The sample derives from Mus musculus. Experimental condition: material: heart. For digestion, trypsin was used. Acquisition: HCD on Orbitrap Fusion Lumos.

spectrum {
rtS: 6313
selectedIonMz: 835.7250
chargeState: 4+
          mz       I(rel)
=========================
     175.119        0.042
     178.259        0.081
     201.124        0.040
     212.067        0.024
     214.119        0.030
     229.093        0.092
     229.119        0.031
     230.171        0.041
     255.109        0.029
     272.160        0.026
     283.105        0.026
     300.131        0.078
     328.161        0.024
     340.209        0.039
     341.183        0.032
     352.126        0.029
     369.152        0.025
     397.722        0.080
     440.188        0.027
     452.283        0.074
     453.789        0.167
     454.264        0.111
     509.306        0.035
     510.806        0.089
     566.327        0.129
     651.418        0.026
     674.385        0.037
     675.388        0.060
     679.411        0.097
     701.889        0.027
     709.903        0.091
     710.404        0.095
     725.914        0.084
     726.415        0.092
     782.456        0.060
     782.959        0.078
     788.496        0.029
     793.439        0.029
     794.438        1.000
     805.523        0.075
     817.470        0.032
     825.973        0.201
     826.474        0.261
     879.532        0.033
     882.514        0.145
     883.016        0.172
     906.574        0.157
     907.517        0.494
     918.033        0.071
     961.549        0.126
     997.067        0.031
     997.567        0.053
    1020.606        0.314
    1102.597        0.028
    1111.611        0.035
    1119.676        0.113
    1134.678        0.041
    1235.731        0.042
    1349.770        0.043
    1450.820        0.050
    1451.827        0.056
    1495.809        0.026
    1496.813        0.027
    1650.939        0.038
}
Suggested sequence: (+304.21)-FGGIDILVNNASAISLTNTLDTPTK(+304.21)R (prob. 0.99)
Mods: a TMTpro tag on the N-terminus and a TMTpro tag on K25; Calculated mass: 3338.8695 Da; Mass error: +0.4 ppm; Intensity explained: 82%; Precursor neutral mass: 3338.871 Da; Residues whose order the peaks leave open: L20-D21, P23-K25
What each peak is:
b5+: 794.438
b6+: 907.517
b7+: 1020.606
y12++ iso1: 826.474
y12++: 825.973
y13++ iso1: 883.016
y5++: 453.789
y5+: 906.574
y13++: 882.514
b3+: 566.327
y15++: 961.549
b8+: 1119.676
b4+: 679.411
y10++ iso1: 726.415
int. NN: 229.093
y10++: 725.914
int. NNA: 300.131
y11++ iso1: 782.959
y4+: 805.523
b1+: 452.283
y14++: 918.033
y11++: 782.456
y9++: 675.388
y10+ iso1: 1451.827
y16++ iso1: 997.567
y10+: 1450.820
y9+: 1349.770
y1+: 175.119
y8+: 1235.731
y7+: 1134.678
int. IS: 201.124
y12+: 1650.939
b2+: 509.306
a6+: 879.532
y16++: 997.067
int. ID: 229.119
int. VN: 214.119
y4-NH3+: 788.496
y18-NH3++: 1102.597
int. SAI: 272.160
a4+: 651.418
int. VNN: 328.161